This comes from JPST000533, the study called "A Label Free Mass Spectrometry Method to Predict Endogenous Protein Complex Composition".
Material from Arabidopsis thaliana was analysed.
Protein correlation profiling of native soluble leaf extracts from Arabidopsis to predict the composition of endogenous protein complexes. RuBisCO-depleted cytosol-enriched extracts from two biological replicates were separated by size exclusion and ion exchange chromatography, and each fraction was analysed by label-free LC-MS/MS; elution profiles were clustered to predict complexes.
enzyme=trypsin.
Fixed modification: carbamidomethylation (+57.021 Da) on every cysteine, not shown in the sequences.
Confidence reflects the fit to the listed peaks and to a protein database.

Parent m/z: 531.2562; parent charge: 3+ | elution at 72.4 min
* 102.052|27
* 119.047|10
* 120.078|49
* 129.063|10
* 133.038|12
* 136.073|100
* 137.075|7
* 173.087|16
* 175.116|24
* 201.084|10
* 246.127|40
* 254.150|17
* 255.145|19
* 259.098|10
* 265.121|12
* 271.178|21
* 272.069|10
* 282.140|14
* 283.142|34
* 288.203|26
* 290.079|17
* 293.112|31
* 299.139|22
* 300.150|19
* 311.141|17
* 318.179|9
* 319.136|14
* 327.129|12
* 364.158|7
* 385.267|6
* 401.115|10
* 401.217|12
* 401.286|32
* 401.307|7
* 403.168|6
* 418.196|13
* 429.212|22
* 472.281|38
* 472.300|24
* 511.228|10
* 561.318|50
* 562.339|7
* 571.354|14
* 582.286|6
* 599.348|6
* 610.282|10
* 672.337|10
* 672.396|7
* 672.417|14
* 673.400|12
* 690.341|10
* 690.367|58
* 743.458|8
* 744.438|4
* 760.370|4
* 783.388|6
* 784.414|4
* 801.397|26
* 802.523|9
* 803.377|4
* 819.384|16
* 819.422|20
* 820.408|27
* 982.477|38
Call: EAVFYYEECILR - 0.99
PTMs: only the fixed ones
Chemical formula: C73H106N16O22S
Error: +5.0 ppm
Matched intensity: 50%
Bonds covered: 8 of 11
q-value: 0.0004
Precursor neutral mass: 1590.747 Da
Order taken from the database: E1-A2, F4-Y5, Y6-E7
Interpreted peaks: 175.12 = y1, 288.20 = y2, 401.29 = y3, 561.32 = y4, 690.37 = y5, 982.48 = y7, 201.08 = b2, 300.15 = b3, 610.28 = b5, 271.18 = y2-NH3, 672.34 = y5-H2O, 801.40 = y6-H2O, 282.14 = b3-H2O, 429.21 = b4-H2O, 272.07 = int. EC-H2O, 290.08 = int. EC, 293.11 = int. YE, 318.18 = int. AVF, 120.08 = immonium F, 136.07 = immonium Y, 137.08 = immonium Y iso1